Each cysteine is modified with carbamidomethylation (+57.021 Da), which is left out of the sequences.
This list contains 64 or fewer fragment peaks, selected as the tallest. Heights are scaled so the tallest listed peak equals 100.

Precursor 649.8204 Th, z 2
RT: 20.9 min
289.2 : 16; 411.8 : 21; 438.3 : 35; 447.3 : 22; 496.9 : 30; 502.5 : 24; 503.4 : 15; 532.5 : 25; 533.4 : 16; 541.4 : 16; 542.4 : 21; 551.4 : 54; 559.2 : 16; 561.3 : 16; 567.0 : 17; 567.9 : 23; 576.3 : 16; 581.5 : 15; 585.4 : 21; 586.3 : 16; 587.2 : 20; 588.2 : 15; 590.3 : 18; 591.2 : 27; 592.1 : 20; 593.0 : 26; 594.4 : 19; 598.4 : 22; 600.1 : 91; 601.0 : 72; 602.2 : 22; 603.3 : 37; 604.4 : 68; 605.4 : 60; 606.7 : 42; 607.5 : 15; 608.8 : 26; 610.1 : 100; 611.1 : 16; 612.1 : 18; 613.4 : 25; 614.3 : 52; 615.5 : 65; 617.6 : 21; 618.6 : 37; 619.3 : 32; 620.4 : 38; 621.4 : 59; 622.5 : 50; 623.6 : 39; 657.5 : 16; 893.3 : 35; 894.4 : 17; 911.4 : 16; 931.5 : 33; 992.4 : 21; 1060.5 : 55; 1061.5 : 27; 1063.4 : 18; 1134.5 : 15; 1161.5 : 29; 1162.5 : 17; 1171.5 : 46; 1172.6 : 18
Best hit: HTESSNPSAVAAK (confidence 0.99)
Modifications: none | Chemical formula: C53H87N17O21 | Monoisotopic mass: 1297.6262 Da | Bonds covered: 7 of 12 | Source protein: MSP domain-containing protein (TCDM_13989, V5BI56) | Residues: 174-186 | Precursor neutral mass: 1297.626 Da | Residues whose order the peaks leave open: N6-A9, A12-K13
Peak annotations:
y11: 1060.5
y10: 931.5
y12: 1161.5
y11 isotope: 1061.5
b10-H2O: 992.4
b5: 542.4
b11-H2O: 1063.4
y12 isotope: 1162.5
y3: 289.2
b11++: 541.4
b9: 911.4
y12++: 581.5
b12-H2O: 1134.5

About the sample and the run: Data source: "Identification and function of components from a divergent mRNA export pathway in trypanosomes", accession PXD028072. Sample: Trypanosoma cruzi Dm28c. Experimental condition: strain: Dm28c; treatment: pull-down bait TcSub2. The sample was digested using trypsin. MS/MS acquired on LTQ Orbitrap XL ETD. Fragment tolerance: 0.5 m/z.